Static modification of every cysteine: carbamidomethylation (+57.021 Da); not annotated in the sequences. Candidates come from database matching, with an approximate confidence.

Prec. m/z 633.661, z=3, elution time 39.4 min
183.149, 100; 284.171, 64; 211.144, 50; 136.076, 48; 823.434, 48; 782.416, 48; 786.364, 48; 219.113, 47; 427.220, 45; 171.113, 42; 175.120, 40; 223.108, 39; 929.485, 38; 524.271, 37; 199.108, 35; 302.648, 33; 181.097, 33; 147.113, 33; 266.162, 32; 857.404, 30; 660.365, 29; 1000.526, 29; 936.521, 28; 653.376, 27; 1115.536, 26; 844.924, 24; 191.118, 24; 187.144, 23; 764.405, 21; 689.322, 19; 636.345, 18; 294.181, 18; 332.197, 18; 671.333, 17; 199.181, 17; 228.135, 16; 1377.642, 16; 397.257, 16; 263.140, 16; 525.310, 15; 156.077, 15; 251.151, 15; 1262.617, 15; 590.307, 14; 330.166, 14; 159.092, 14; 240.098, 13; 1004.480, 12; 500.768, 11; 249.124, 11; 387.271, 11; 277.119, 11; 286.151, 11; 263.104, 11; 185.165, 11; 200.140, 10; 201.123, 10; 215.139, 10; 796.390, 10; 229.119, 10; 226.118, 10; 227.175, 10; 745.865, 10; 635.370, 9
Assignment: LPPTLDFDAFEQQIHK
Match probability: 99%
Alternatives: -
Modified residues: none
Monoisotopic mass: 1897.9574 Da
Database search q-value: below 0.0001
Order taken from the database: L1-P2
Annotation:
- y_1, 147.113
- a_2, 183.149
- b_2, 211.144
- y_2-H2O, 266.162
- y_2, 284.171
- int TLD, 330.166
- y_3, 397.257
- int PTLD, 427.220
- y_8^2, 500.768
- int PPTLD, 524.271
- y_4, 525.310
- y_5-NH3, 636.345
- y_5, 653.376
- y_11^2, 689.322
- y_12^2, 745.865
- y_6-H2O, 764.405
- y_6, 782.416
- y_13^2, 796.390
- y_14^2, 844.924
- y_7, 929.485
- y_8, 1000.526
- y_9, 1115.536
- y_10, 1262.617
- y_11, 1377.642

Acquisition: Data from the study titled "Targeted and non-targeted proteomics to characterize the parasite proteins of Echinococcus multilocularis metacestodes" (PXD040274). The sample was obtained from Echinococcus multilocularis. Conditions of this sample: material: metacestode vesicle tissue; method: nanoLC C18, Q Exactive, data-dependent label-free. Proteins were cut into peptides with trypsin. Fragmentation was done with HCD.